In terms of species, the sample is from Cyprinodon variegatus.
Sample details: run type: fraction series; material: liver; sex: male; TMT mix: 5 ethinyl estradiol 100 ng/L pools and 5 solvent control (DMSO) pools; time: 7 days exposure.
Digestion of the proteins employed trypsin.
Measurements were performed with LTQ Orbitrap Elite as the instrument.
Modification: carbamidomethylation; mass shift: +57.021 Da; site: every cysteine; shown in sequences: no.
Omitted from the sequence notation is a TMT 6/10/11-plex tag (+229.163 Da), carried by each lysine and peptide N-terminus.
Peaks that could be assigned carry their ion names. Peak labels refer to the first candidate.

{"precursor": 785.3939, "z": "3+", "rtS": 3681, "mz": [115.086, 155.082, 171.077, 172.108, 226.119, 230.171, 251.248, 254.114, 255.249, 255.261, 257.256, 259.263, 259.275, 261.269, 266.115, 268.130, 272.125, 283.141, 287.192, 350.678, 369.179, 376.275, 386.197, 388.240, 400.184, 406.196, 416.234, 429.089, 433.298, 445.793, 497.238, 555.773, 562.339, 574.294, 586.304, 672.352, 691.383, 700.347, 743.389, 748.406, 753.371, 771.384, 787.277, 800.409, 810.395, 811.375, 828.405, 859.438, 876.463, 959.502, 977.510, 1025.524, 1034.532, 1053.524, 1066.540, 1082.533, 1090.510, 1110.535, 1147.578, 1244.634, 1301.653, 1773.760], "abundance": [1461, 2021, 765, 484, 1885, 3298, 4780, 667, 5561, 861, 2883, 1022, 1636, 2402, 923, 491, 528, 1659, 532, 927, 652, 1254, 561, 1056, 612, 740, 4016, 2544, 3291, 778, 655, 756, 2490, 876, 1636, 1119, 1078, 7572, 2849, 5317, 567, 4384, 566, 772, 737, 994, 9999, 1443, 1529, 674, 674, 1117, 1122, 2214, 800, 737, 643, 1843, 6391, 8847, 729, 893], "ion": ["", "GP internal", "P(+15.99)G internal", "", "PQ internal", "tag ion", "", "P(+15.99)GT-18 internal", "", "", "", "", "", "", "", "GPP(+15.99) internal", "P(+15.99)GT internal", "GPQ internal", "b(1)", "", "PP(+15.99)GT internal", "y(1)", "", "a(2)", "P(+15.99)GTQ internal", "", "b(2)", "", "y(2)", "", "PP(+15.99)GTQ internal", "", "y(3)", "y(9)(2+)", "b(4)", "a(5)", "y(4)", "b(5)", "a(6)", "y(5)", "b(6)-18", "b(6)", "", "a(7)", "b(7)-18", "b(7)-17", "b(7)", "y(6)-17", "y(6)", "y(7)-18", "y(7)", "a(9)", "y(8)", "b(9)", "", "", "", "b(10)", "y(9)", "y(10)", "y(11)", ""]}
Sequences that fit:
- GEP(+15.99)GNAGPQGPP(+15.99)GTQGEEGK (0.75)
Neutral mass: 2353.160 Da